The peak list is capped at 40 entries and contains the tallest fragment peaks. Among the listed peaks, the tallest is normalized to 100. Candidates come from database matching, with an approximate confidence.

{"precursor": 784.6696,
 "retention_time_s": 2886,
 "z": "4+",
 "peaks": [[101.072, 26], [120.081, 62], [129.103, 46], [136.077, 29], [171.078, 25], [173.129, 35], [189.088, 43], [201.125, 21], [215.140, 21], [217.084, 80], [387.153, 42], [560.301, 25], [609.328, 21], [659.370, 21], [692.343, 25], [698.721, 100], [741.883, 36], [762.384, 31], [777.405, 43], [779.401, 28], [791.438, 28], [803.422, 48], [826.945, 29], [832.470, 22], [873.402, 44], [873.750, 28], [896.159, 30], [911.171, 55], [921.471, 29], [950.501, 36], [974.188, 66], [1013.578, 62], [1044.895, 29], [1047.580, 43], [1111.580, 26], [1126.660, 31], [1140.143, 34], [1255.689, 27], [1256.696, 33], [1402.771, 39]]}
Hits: {"TDSTPVEQPKPTAGNPLFEIYSLFLDKK": "90%"}
Elemental formula: C144H223N33O45
Theoretical neutral mass: 3134.6176 Da
Error: +10.1 ppm
Share of listed intensity explained: 36%
Bonds covered: 6 of 27
Protein: Tryptophan--tRNA ligase (trpS, A0A8S0XAT2)
Residues: 216-243
Taxon: Acididesulfobacillus acetoxydans
Ion assignments: 1013.578 = y8 | 1126.660 = y9 | 1402.771 = y11 | 911.171 = y24^3 | 217.084 = b2 | 762.384 = b15^2 | 129.103 = y1-18 | 387.153 = b4-18 | 189.088 = a2 | 101.072 = Imm-Q | 120.081 = Imm-F | 136.077 = Imm-Y

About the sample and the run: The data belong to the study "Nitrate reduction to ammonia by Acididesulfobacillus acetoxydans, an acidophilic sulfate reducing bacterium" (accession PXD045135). Species: Acididesulfobacillus acetoxydans. Sample conditions: strain: DSM 29876; material: cells; medium: anoxic basal medium with glycerol and yeast extract; time: mid-exponential phase; treatment: nitrate as electron acceptor (20 mM nitrate). The protease here was trypsin. The spectra come from Orbitrap Exploris 480, and fragmentation was by HCD.